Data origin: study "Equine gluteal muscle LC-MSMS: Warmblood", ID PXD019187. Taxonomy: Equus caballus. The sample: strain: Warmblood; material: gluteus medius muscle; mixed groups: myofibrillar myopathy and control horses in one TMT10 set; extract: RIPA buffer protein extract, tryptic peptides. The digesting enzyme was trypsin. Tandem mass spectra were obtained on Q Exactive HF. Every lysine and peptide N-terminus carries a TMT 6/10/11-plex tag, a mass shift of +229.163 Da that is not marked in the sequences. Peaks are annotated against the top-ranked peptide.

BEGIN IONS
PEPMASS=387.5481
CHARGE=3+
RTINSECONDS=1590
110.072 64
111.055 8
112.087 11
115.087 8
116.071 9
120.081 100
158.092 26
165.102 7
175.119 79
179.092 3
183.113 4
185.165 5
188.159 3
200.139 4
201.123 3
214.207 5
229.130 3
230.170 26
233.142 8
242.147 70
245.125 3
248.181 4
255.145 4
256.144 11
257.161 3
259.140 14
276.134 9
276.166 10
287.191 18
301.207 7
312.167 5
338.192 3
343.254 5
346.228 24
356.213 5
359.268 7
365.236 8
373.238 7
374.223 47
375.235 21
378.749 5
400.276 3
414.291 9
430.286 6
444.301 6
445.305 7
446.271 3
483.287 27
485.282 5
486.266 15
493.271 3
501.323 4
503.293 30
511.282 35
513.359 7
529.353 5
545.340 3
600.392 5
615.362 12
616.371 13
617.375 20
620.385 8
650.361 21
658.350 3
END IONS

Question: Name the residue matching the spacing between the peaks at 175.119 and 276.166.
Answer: A residue mass of 101.048, that of threonine (T), matches the observed gap of 101.047.

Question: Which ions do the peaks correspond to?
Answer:
| m/z | ion |
|---|---|
| 110.072 | imm H |
| 112.087 | imm R-NH3 |
| 120.081 | imm F |
| 158.092 | y1-NH3 |
| 175.119 | y1 |
| 183.113 | internal VT-H2O |
| 201.123 | internal VT |
| 230.170 | intact tag |
| 256.144 | b3^2 |
| 259.140 | y2-NH3 |
| 276.134 | internal FQ |
| 276.166 | y2 |
| 287.191 | b1 |
| 346.228 | a2 |
| 356.213 | b2-H2O |
| 374.223 | b2 |
| 375.235 | y3 |
| 483.287 | a3 |
| 485.282 | y4-H2O |
| 486.266 | y4-NH3 |
| 493.271 | b3-H2O |
| 503.293 | y4 |
| 511.282 | b3 |
| 650.361 | y5 |
| 658.350 | b4 |

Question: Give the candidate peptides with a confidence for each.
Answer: GSHFQVTR 99%

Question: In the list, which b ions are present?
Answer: b1, b2, b3 and b4.